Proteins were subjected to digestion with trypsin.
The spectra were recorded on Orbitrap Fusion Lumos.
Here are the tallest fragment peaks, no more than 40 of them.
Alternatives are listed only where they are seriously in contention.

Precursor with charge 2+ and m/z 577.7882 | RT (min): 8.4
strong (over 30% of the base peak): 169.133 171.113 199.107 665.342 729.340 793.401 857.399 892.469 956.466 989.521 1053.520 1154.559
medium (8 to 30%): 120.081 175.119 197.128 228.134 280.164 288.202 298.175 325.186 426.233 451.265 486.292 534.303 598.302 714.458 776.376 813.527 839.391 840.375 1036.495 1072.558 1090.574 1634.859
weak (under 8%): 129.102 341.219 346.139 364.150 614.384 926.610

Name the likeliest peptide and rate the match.
TPVQMM[Oxidation]YLR
Match confidence: very high
Competing matches: none

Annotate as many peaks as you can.
y1: 175.119
y2: 288.202
y3: 451.265
y4: 598.302
y5: 729.340
y6: 857.399
y7: 956.466
y8: 1053.520
b2: 199.107
b3: 298.175
b4: 426.233
y4-64: 534.303
y5-64: 665.342
y6-64: 793.401
y6-17: 840.375
y7-64: 892.469
y8-64: 989.521
y8-17: 1036.495
b3-18: 280.164
a2: 171.113
p: 1154.559
internal PV-28: 169.133
internal PV: 197.128
internal VQ: 228.134
internal PVQ: 325.186